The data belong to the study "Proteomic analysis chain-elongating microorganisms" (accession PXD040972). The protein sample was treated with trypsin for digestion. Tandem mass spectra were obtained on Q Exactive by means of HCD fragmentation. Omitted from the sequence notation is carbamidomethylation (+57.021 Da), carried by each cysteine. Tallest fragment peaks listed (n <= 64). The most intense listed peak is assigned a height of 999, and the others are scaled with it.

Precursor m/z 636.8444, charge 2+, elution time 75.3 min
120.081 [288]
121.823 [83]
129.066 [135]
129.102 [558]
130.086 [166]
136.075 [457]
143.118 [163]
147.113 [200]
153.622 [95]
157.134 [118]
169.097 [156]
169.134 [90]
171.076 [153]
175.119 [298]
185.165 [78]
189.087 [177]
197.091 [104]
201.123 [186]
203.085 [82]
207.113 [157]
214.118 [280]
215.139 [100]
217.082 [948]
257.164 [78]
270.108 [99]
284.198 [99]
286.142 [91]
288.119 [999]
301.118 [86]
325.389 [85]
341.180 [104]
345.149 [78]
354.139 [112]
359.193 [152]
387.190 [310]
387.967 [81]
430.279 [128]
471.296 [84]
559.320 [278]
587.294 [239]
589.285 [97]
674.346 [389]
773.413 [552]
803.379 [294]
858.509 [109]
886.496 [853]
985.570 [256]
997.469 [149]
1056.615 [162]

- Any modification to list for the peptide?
  Modifications to report: none.

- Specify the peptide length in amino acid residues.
  Residues: 12.

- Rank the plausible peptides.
  TDAVIVDEVVGR
Conf.: confident

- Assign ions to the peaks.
  175.119 y1, 189.087 a2, 217.082 b2, 270.108 b3-H2O, 284.198 int AVI, 286.142 int DAV, 288.119 b3, 359.193 a4, 387.190 b4, 430.279 y4, 559.320 y5, 674.346 y6, 773.413 y7, 886.496 y8, 985.570 y9